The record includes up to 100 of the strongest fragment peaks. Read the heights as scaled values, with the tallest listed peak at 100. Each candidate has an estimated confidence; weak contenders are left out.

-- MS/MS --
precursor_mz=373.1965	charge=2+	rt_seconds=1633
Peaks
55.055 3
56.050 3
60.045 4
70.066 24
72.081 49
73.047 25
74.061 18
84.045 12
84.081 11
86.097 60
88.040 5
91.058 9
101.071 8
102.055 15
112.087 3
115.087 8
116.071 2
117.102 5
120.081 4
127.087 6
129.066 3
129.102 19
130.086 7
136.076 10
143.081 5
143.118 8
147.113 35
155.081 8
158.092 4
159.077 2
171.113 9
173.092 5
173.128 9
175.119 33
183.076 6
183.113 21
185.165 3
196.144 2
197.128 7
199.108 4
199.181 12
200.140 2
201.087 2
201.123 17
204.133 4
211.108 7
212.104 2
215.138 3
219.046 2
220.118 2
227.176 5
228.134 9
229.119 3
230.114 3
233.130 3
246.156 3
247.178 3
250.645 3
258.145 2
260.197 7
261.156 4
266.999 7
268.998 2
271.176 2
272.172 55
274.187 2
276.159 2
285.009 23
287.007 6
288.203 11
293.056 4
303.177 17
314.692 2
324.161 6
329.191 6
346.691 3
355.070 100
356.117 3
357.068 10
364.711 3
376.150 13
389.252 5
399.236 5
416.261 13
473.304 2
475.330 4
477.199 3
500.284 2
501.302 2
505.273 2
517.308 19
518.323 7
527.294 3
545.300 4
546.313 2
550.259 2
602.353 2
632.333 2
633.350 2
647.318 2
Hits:
  EAELGAR [0.75]
Fragment matches: immonium E-H2O 84.045 | immonium L/I 86.097 | a1 102.055 | immonium R-NH3 112.087 | y1-NH3 158.092 | a2 173.092 | y1 175.119 | b2-H2O 183.076 | b2 201.087 | y2 246.156 | y3 303.177 | y4-NH3 399.236 | y4 416.261 | y5-H2O 527.294 | y5 545.300

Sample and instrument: Organism(s): Homo sapiens. The study asks how the long non-coding RNA LINC00955 suppresses colorectal cancer growth. Biotinylated LINC00955 RNA was used as a bait in an RNA pull-down from colorectal cancer cell lysate, and the bound proteins were identified by mass spectrometry. A negative control probe (antisense LINC00955) was run alongside. The digest was prepared with trypsin. The measurements used Q Exactive HF as the mass spectrometer and HCD for fragmentation.